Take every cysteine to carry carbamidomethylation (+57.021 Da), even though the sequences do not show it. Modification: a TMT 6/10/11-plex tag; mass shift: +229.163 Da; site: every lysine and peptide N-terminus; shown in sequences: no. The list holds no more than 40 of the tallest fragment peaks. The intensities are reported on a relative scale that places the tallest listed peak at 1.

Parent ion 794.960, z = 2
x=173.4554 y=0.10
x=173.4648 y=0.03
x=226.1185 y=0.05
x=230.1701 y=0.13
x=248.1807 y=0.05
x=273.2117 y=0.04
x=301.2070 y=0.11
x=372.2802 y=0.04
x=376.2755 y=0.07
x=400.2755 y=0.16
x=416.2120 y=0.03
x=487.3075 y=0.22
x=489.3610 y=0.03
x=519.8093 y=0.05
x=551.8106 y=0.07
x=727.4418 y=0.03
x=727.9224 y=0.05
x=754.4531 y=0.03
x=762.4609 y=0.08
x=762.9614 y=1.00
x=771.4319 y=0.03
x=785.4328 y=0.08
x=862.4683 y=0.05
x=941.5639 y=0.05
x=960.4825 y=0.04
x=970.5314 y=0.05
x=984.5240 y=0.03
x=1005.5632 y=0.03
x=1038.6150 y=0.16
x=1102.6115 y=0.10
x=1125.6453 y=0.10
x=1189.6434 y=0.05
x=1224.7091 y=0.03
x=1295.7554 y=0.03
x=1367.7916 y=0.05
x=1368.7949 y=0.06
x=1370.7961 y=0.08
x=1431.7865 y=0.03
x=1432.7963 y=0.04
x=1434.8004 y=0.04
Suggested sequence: AVSPPASNM[Oxidation]LK
P(correct): 0.99
Modified residues: oxidation on M9
Monoisotopic mass: 1587.9060 Da
Matched intensity: 70%
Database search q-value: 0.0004
Protein's organism: Homo sapiens
Precursor neutral mass: 1587.905 Da
Residues the ladder does not order: P5-M9
Fragment ions:
x=173.4554 y=0.10 (unassigned)
x=173.4648 y=0.03 (unassigned)
x=226.1185 y=0.05 (unassigned)
x=230.1701 y=0.13 (tag ion)
x=248.1807 y=0.05 (unassigned)
x=273.2117 y=0.04 (a1)
x=301.2070 y=0.11 (b1)
x=372.2802 y=0.04 (a2)
x=376.2755 y=0.07 (y1)
x=400.2755 y=0.16 (b2)
x=416.2120 y=0.03 (unassigned)
x=487.3075 y=0.22 (b3)
x=489.3610 y=0.03 (y2)
x=519.8093 y=0.05 (y8-CH4SO^2+)
x=551.8106 y=0.07 (y8^2+)
x=727.4418 y=0.03 (unassigned)
x=727.9224 y=0.05 (unassigned)
x=754.4531 y=0.03 (unassigned)
x=762.4609 y=0.08 (unassigned)
x=762.9614 y=1.00 (p-CH4SO^2+)
x=771.4319 y=0.03 (unassigned)
x=785.4328 y=0.08 (unassigned)
x=862.4683 y=0.05 (unassigned)
x=941.5639 y=0.05 (y7-CH4SO)
x=960.4825 y=0.04 (unassigned)
x=970.5314 y=0.05 (unassigned)
x=984.5240 y=0.03 (unassigned)
x=1005.5632 y=0.03 (y7)
x=1038.6150 y=0.16 (y8-CH4SO)
x=1102.6115 y=0.10 (y8)
x=1125.6453 y=0.10 (y9-CH4SO)
x=1189.6434 y=0.05 (y9)
x=1224.7091 y=0.03 (y10-CH4SO)
x=1295.7554 y=0.03 (unassigned)
x=1367.7916 y=0.05 (unassigned)
x=1368.7949 y=0.06 (unassigned)
x=1370.7961 y=0.08 (unassigned)
x=1431.7865 y=0.03 (unassigned)
x=1432.7963 y=0.04 (unassigned)
x=1434.8004 y=0.04 (unassigned)

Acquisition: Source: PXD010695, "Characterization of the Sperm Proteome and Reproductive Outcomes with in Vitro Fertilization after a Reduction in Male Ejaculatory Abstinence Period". The sample under study is from Homo sapiens. Experimental condition: material: sperm from semen; clinical group: normal. Proteolysis was carried out with trypsin. Acquisition details: instrument Orbitrap Fusion, fragmentation HCD.